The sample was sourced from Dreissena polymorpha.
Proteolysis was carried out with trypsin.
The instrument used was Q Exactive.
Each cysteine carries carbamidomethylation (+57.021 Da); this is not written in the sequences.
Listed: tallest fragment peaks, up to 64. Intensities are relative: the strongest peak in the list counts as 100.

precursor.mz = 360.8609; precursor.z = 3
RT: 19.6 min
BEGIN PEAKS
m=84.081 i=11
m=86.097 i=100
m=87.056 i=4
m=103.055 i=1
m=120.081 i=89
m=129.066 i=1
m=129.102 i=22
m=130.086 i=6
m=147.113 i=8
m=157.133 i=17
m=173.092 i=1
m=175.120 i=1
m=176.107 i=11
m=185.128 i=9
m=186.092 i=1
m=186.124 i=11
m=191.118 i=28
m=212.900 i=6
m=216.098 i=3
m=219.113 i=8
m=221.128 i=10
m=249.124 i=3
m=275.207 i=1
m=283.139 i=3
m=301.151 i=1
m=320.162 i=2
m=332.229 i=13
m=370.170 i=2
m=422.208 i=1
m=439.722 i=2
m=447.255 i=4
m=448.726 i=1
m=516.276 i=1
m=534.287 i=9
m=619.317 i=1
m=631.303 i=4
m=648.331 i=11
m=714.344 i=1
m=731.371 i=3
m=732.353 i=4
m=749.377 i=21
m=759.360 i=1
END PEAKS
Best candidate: IAFTNSDGKK, probability 0.99
Precursor error: -0.2 ppm
Intensity explained: 93%
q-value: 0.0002
Labelled peaks:
BEGIN PEAKS
m=84.081 i=11 immonium K-NH3
m=86.097 i=100 immonium L/I
m=87.056 i=4 immonium N
m=103.055 i=1 ?
m=120.081 i=89 immonium F
m=129.066 i=1 ?
m=129.102 i=22 y1-H2O
m=130.086 i=6 y1-NH3
m=147.113 i=8 y1
m=157.133 i=17 a2
m=173.092 i=1 ?
m=175.120 i=1 ?
m=176.107 i=11 ?
m=185.128 i=9 b2
m=186.092 i=1 ?
m=186.124 i=11 int. GK
m=191.118 i=28 int. AF-CO
m=212.900 i=6 ?
m=216.098 i=3 int. TN
m=219.113 i=8 int. AF
m=221.128 i=10 int. FT-CO
m=249.124 i=3 int. FT
m=275.207 i=1 y2
m=283.139 i=3 ?
m=301.151 i=1 int. DGK
m=320.162 i=2 int. AFT
m=332.229 i=13 y3
m=370.170 i=2 ?
m=422.208 i=1 ?
m=439.722 i=2 y8-H2O^2
m=447.255 i=4 y4
m=448.726 i=1 y8^2
m=516.276 i=1 y5-H2O
m=534.287 i=9 y5
m=619.317 i=1 ?
m=631.303 i=4 y6-NH3
m=648.331 i=11 y6
m=714.344 i=1 ?
m=731.371 i=3 y7-H2O
m=732.353 i=4 y7-NH3
m=749.377 i=21 y7
m=759.360 i=1 ?
END PEAKS